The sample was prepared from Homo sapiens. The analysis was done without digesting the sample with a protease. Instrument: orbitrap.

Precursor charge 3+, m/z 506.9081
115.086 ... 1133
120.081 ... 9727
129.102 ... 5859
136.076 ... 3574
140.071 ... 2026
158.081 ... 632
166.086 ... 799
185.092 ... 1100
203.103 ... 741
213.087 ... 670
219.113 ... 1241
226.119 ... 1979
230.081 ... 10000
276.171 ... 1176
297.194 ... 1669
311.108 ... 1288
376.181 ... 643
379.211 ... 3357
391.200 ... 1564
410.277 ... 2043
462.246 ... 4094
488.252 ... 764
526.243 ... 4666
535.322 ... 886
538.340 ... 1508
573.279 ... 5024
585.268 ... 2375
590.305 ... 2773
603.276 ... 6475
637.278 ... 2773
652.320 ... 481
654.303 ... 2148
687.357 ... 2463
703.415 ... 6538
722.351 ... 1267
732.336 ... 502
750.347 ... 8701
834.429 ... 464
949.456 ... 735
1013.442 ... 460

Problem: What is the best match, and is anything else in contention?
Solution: ETFKDFPQM(ox)GRF - 99%

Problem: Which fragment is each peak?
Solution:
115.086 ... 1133 [?]
120.081 ... 9727 [imm(F)]
129.102 ... 5859 [?]
136.076 ... 3574 [?]
140.071 ... 2026 [?]
158.081 ... 632 [?]
166.086 ... 799 [y1]
185.092 ... 1100 [?]
203.103 ... 741 [a2]
213.087 ... 670 [b2-H2O]
219.113 ... 1241 [?]
226.119 ... 1979 [?]
230.081 ... 10000 [?]
276.171 ... 1176 [?]
297.194 ... 1669 [?]
311.108 ... 1288 [?]
376.181 ... 643 [y6²⁺]
379.211 ... 3357 [y3]
391.200 ... 1564 [int. FKD]
410.277 ... 2043 [?]
462.246 ... 4094 [y4-CH4SO]
488.252 ... 764 [b4-H2O]
526.243 ... 4666 [y4]
535.322 ... 886 [?]
538.340 ... 1508 [?]
573.279 ... 5024 [?]
585.268 ... 2375 [?]
590.305 ... 2773 [y5-CH4SO]
603.276 ... 6475 [b5-H2O]
637.278 ... 2773 [y5-NH3]
652.320 ... 481 [?]
654.303 ... 2148 [y5]
687.357 ... 2463 [y6-CH4SO]
703.415 ... 6538 [?]
722.351 ... 1267 [?]
732.336 ... 502 [?]
750.347 ... 8701 [b6-H2O]
834.429 ... 464 [y7-CH4SO]
949.456 ... 735 [y8-CH4SO]
1013.442 ... 460 [y8]